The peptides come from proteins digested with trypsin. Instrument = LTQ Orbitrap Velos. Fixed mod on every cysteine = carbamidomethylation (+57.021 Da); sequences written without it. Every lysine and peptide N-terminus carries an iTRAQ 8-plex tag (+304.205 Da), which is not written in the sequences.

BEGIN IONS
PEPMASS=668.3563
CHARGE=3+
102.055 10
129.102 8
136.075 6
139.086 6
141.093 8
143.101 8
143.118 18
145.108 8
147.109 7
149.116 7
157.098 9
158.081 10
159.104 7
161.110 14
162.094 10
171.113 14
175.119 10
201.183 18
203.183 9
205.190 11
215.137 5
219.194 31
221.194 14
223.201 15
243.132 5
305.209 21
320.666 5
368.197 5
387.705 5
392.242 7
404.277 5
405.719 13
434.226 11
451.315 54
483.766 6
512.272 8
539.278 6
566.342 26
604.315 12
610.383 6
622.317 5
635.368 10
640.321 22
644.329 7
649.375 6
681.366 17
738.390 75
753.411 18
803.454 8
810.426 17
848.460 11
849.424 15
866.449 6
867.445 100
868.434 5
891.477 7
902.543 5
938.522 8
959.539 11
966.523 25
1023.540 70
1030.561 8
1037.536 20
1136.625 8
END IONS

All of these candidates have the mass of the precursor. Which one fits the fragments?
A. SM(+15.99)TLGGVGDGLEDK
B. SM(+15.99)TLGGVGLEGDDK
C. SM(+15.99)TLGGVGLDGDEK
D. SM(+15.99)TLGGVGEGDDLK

Option B: SM(+15.99)TLGGVGLEGDDK.

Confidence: confident
Identified fragments:
b6+ 867.45
y4+ 738.39
b8+ 1023.54
y1+ 451.32
y2+ 566.34
b7+ 966.52
b3+ 640.32
intact tag 305.21
y7+ 1037.54
internal-LG-CO 143.12
b4+ 753.41
y3+ 681.37
b5+ 810.43
y5-H2O+ 849.42
internal-LG 171.11
b8-CH4SO+ 959.54
y5++ 434.23
imm. E 102.06
internal-GV 157.10
b9+ 1136.63
internal-GV-CO 129.10
a7+ 938.52
b6-CH4SO+ 803.45
b1+ 392.24
b2+ 539.28
internal-LE 243.13
internal-TL 215.14
b3-H2O+ 622.32